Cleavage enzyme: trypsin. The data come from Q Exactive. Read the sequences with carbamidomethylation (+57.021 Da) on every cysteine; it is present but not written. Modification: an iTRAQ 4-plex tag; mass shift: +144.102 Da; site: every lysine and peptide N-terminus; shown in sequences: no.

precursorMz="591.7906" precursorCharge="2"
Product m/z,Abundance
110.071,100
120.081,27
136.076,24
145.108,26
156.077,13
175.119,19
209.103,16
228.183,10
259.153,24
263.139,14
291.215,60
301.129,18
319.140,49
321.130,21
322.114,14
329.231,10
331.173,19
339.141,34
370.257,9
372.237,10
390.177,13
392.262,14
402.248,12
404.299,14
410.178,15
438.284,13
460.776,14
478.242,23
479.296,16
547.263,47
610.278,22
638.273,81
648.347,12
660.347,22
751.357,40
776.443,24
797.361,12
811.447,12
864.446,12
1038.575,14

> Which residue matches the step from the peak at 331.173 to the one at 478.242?
Peak-to-peak difference 147.069; matches phenylalanine (F), residue mass 147.068.

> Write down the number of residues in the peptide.
It has 8 residues.

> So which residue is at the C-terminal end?
Y (tyrosine).

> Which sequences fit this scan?
ADFCIIHY - fairly confident, 95%

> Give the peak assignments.
- H immonium, 110.071
- F immonium, 120.081
- Y immonium, 136.076
- tag ion, 145.108
- y2-H2O, 301.129
- y2, 319.140
- b2, 331.173
- b3, 478.242
- a4, 610.278
- b4, 638.273
- b5, 751.357
- b6, 864.446